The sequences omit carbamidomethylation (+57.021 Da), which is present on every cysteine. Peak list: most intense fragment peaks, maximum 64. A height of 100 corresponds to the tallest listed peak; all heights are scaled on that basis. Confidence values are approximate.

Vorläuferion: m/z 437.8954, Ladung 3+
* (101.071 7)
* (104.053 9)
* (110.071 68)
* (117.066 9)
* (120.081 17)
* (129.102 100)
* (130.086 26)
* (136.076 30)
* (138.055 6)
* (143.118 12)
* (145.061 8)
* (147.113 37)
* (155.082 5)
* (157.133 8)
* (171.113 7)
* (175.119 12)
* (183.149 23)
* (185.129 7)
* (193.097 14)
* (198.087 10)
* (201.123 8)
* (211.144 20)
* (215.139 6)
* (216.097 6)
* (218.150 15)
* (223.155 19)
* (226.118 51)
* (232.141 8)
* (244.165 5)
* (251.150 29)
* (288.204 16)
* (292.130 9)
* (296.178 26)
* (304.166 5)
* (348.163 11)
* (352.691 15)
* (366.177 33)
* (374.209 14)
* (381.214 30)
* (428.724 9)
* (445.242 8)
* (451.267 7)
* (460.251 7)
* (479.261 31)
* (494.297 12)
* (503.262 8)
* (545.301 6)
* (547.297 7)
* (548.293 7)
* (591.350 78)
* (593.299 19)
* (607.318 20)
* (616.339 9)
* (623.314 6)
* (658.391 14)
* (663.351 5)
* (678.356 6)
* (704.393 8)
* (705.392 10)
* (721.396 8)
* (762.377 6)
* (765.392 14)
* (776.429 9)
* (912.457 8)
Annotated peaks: y1 = 147.113; y2 = 244.165; y5 = 607.318; y5^2 = 304.166; y6 = 678.356; y7 = 765.392; y8 = 912.457; b2 = 145.061; b3 = 216.097; y1-H2O = 129.102; y1-NH3 = 130.086; b3-H2O = 198.087; a2 = 117.066; Imm-H = 110.071; Imm-F = 120.081
Sequences that fit:
1. GSAAIFSAPEHPK: 0.99
Mods: none; Chemical formula: C59H90N16O18; Precursor mass error: +1.9 ppm; Cleavages seen: 8 of 12; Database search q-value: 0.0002; Order taken from the database: G1-S2, A4-I5, P9-H11
Apparently also in the isolation window: HLDLNKPIYAK (3+, m/z 437.92): y2 = 218.150; b2 = 251.150; b3 = 366.177; y3 = 381.214; b4 = 479.261; y4 = 494.297; y5 = 591.350; b6 = 721.396

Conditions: enzyme=trypsin. Instrument: Orbitrap Exploris 480 (fragmentation by HCD).